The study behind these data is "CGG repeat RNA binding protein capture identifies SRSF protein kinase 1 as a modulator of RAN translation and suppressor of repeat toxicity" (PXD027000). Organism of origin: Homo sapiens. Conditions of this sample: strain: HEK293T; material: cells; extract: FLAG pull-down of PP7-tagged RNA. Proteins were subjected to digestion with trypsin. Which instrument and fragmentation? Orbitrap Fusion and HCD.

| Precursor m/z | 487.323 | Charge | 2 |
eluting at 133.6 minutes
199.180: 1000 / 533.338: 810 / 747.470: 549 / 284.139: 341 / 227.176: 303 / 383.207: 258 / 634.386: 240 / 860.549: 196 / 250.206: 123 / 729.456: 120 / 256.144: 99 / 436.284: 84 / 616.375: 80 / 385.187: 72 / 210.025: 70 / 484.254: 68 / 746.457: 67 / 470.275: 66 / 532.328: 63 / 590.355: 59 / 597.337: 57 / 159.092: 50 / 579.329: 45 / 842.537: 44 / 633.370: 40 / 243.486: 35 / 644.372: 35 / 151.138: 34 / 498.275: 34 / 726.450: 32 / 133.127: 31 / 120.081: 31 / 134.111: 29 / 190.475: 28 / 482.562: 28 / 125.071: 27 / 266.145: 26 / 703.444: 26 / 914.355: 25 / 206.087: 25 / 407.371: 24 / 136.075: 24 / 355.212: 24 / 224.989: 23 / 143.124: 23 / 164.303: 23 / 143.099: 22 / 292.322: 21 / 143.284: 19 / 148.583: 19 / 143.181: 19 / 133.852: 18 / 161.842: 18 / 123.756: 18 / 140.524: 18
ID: LLLTPWVK(+4.03)
Chance of being right: 99%
Mods: a SILAC label on K8; Chemical formula: C49H76[2H]4N10O10; Bond coverage: 7 of 7; Source protein: Eukaryotic translation initiation factor 3 subunit A (EIF3A, Q14152); Position in protein: 144-151; Order not fixed by the main ion series: none
Annotation:
199.180: 1000 a2 / 533.338: 810 y4 / 747.470: 549 y6 / 284.139: 341 PW internal / 227.176: 303 b2 / 383.207: 258 PWV internal / 634.386: 240 y5 / 860.549: 196 y7 / 250.206: 123 y2 / 729.456: 120 y6-H2O / 256.144: 99 PW-CO internal / 436.284: 84 y3 / 616.375: 80 y5-H2O / 385.187: 72 TPW internal / 210.025: 70 n/a / 484.254: 68 TPWV internal / 746.457: 67 n/a / 470.275: 66 n/a / 532.328: 63 n/a / 590.355: 59 n/a / 597.337: 57 n/a / 159.092: 50 immonium W / 579.329: 45 n/a / 842.537: 44 y7-H2O / 633.370: 40 n/a / 243.486: 35 n/a / 644.372: 35 n/a / 151.138: 34 y1 / 498.275: 34 LTPW internal / 726.450: 32 n/a / 133.127: 31 y1-H2O / 120.081: 31 n/a / 134.111: 29 y1-NH3 / 190.475: 28 n/a / 482.562: 28 n/a / 125.071: 27 n/a / 266.145: 26 n/a / 703.444: 26 n/a / 914.355: 25 n/a / 206.087: 25 n/a / 407.371: 24 n/a / 136.075: 24 n/a / 355.212: 24 n/a / 224.989: 23 n/a / 143.124: 23 n/a / 164.303: 23 n/a / 143.099: 22 n/a / 292.322: 21 n/a / 143.284: 19 n/a / 148.583: 19 n/a / 143.181: 19 n/a / 133.852: 18 n/a / 161.842: 18 n/a / 123.756: 18 n/a / 140.524: 18 n/a